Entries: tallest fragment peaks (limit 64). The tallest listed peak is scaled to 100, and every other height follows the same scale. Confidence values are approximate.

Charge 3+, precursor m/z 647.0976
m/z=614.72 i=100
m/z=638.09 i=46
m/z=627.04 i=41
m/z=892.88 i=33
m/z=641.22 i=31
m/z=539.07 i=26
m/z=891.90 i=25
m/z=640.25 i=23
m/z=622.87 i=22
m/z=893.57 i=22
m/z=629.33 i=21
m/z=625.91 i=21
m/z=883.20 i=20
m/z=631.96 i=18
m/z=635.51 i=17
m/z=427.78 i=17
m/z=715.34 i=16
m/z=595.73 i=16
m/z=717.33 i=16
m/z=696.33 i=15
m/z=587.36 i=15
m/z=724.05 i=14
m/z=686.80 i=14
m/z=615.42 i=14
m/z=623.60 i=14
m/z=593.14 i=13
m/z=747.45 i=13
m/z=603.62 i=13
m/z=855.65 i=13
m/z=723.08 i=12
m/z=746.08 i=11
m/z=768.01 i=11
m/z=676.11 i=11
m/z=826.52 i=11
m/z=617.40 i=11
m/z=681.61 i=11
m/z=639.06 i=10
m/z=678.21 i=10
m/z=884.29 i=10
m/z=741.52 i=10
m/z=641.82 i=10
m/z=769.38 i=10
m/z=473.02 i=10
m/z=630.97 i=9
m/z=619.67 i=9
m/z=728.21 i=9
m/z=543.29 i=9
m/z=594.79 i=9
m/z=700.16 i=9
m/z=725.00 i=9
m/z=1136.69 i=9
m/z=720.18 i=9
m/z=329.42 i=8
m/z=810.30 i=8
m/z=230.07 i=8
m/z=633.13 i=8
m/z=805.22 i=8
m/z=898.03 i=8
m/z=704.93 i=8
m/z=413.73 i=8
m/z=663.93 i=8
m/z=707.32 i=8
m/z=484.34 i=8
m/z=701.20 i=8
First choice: [TMT6plex]-K[TMT6plex]VPAPFK[TMT6plex]PVIR, strong
Modifications: a TMT 6/10/11-plex tag on the N-terminus, a TMT 6/10/11-plex tag on K1 and a TMT 6/10/11-plex tag on K7; Theoretical neutral mass: 1938.2751 Da; Precursor mass error: -2.1 ppm; Protein match: Ribosomal protein S6 kinase alpha-5 (RPS6KA5, O75582); Position in protein: 330-340; Observed mass: 1938.271 Da
Labelled peaks:
484.34,y4
543.29,y7 2+
627.04,y9 2+
587.36,b1
427.78,b4 2+
883.20,b10 2+
826.52,b9 2+ or a4
641.22,precursor-H2O 3+

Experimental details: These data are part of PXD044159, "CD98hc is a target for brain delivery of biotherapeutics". Organism of origin: Homo sapiens. The protease used was trypsin. Fragmentation was carried out by CID, with Orbitrap Fusion as the instrument. Expect fragment mass errors of up to 0.5 m/z.